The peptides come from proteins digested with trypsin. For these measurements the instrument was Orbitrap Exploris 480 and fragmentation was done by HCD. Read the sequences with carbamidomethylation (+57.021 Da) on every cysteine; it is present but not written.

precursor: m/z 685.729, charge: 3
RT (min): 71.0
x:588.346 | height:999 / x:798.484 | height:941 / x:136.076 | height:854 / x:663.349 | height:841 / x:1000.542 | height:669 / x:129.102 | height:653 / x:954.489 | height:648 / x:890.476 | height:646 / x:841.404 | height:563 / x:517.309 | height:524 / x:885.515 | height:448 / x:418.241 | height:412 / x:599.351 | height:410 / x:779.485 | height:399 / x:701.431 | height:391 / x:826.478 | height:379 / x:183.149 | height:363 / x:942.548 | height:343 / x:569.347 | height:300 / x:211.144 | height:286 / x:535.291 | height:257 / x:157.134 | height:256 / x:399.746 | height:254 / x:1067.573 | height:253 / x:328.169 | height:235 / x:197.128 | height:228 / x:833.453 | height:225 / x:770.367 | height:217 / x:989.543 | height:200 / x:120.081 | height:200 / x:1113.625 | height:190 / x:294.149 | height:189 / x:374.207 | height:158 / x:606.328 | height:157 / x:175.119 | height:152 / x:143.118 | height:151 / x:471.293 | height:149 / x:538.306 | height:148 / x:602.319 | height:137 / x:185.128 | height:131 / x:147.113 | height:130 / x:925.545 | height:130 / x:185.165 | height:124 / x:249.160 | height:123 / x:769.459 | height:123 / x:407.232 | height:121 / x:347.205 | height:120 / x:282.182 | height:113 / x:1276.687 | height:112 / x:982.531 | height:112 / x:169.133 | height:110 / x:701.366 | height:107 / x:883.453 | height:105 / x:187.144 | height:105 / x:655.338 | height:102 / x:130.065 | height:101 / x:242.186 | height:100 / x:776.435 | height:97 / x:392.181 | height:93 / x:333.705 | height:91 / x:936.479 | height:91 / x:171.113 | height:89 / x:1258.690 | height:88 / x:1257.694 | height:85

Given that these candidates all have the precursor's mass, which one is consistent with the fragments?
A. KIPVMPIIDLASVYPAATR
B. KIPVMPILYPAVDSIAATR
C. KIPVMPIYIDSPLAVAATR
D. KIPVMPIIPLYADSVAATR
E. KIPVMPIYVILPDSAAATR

Answer: C, KIPVMPIYIDSPLAVAATR.

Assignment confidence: secure, 99%
What each peak is: y1+ at 175.119, y3+ at 347.205, y4+ at 418.241, y5+ at 517.309, y6+ at 588.346, y7+ at 701.431, y8+ at 798.484, y8++ at 399.746, y9+ at 885.515, y10+ at 1000.542, y11+ at 1113.625, y12+ at 1276.687, b2+ at 242.186, b5+ at 569.347, b6++ at 333.705, b7+ at 779.485, b8+ at 942.548, b11+ at 1257.694, y10-H2O+ at 982.531, y12-H2O+ at 1258.690, b4-NH3++ at 211.144, internal-AV-CO at 143.118, internal-PV-CO at 169.133, internal-AV at 171.113, internal-PV at 197.128, internal-PLA at 282.182, internal-PVM at 328.169, internal-PIY at 374.207, internal-YID at 392.181, internal-PVMPI at 538.306, internal-PIYID at 602.319, internal-PVMPIY at 701.366, imm Y at 136.076
Probably co-isolated: ALGGEQVDAILVGGIGAGALM[Oxidation]K (3+), giving y1+ at 147.113, b2+ at 185.128, y2+ at 294.149, y3+ at 407.232, y5+ at 535.291, y6+ at 606.328, b7+ at 655.338, y7+ at 663.349, b8+ at 770.367, y8+ at 776.435, y9+ at 833.453, b9+ at 841.404, y10+ at 890.476, b10+ at 954.489, y11+ at 989.543, b11+ at 1067.573